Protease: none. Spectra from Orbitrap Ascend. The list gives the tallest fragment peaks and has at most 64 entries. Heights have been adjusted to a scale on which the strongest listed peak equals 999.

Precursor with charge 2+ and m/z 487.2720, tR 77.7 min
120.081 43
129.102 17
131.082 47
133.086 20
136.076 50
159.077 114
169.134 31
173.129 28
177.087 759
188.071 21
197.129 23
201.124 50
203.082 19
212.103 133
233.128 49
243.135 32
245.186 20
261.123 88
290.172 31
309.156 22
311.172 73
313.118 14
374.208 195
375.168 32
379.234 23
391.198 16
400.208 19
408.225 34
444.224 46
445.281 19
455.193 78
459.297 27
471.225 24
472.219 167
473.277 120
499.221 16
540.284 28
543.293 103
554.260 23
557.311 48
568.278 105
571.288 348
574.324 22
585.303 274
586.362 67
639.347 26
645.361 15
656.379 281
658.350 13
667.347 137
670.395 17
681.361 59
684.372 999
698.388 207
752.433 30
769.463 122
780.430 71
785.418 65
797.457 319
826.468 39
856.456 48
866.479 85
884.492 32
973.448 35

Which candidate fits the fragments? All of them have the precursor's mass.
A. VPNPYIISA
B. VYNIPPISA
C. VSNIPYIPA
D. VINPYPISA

VPNPYIISA, labeled A. Series b and y, matched ions: 9 for A, 5 for B, 1 for C and 5 for D.

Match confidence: 99%
Fragment matches:
- b6, 684.372
- y2, 177.087
- b5, 571.288
- b7, 797.457
- a6, 656.379
- internal PNPYI, 585.303
- internal PNPYII, 698.388
- internal PYI, 374.208
- internal PNPY, 472.219
- b6-NH3, 667.347
- internal PN, 212.103
- a7, 769.463
- y2-H2O, 159.077
- a5, 543.293
- internal PY, 261.123
- b8-H2O, 866.479
- b3, 311.172
- b7-NH3, 780.430
- immonium Y, 136.076
- internal IS, 201.124
- internal PY-CO, 233.128
- y8-H2O, 856.456
- b4, 408.225
- b8, 884.492
- internal NPY, 375.168
- a2, 169.134
- y3, 290.172
- internal IS-CO, 173.129
- b5-NH3, 554.260
- b2, 197.129
- internal PNP, 309.156
- internal PYIIS, 574.324
- b4-NH3, 391.198
- y6-H2O, 645.361